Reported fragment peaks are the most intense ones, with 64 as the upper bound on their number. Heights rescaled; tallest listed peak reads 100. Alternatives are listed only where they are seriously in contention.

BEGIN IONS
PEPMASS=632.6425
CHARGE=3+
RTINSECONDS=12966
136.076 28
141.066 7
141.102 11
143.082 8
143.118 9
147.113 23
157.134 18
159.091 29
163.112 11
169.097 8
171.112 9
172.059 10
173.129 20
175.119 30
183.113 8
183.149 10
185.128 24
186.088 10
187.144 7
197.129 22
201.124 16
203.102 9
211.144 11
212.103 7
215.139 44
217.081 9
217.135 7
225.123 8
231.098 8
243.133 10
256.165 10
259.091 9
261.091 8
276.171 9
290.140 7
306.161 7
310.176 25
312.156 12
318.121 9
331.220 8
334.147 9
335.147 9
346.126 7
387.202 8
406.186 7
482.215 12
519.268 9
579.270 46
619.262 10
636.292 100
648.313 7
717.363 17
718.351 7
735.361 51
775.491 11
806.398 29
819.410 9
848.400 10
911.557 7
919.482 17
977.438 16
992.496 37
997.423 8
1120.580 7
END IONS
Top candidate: LAADFAQMELAVGPFC(+57.02)R
Confidence in the match: 0.99
Modified residues: carbamidomethylation on C16; Elemental formula: C84H130N22O24S2; Precursor error: -0.7 ppm; Backbone bonds with an ion: 12 of 16; Species: Homo sapiens; Precursor neutral mass: 1894.906 Da; Order not shown by the fragments: L1-A2, D4-Q7
Matched peaks:
y1: 175.119
y2: 335.147
y3: 482.215
y4: 579.270
y4^2+: 290.140
y5: 636.292
y6: 735.361
y7: 806.398
y8: 919.482
b2: 185.128
b3: 256.165
b7: 717.363
b8: 848.400
b9: 977.438
y2-NH3: 318.121
y5-NH3: 619.262
a2: 157.134
internal AA: 143.082
internal AV-CO: 143.118
internal AV: 171.112
internal EL-CO: 215.139
internal EL-H2O: 225.123
internal EL: 243.133
internal ME: 261.091

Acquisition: The analysed material came from Homo sapiens. Sample details: material: cell line; strain: OVKATE. The sample was digested using trypsin. Fragmentation technique: HCD.